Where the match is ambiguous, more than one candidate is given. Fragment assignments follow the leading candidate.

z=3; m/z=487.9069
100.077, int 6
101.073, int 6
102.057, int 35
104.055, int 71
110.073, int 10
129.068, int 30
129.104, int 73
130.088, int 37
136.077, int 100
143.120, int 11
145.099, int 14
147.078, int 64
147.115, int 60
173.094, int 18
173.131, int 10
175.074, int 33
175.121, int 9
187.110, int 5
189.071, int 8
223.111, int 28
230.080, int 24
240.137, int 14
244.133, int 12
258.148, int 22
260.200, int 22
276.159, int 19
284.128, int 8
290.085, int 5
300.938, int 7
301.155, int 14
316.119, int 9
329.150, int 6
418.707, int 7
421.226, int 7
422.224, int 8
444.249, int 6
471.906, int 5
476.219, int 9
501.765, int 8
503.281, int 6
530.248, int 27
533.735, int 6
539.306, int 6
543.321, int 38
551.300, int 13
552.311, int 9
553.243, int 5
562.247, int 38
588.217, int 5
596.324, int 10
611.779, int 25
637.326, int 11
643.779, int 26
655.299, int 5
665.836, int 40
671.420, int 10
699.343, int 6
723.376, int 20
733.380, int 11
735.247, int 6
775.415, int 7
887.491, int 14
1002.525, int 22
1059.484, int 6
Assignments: 147.115 y1; 260.200 y2; 543.321 y5; 671.420 y6; 887.491 y8; 444.249 y8++; 1002.525 y9; 501.765 y9++; 551.300 y10++; 637.326 y12++; 665.836 y13++; 189.071 b2; 129.104 y1-H2O; 130.088 y1-NH3; 230.080 internal-GGD; 284.128 internal-PGE; 329.150 internal-GGDV; 102.057 imm E; 104.055 imm M
Putative peptide: MGGDVDSEKPGEIK
How sure: almost certain, 99%
Modified residues: none | Formula: C60H100N16O24S | Precursor mass error: +11.7 ppm | Matched intensity: 42% | Protein's organism: Leuconostoc gasicomitatum | Order not fixed by the main ion series: G3-D4, S7-E8, P10-E12

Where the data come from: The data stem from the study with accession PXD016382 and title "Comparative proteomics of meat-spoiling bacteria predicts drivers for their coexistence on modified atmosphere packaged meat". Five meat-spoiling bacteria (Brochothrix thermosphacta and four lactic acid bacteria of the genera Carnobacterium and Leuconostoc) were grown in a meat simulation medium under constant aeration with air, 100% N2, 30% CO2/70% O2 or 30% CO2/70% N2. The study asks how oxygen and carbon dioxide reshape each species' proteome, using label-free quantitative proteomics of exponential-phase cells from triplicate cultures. For digestion, trypsin was used. The instrument in this experiment was Q Exactive HF-X; ions were fragmented by HCD.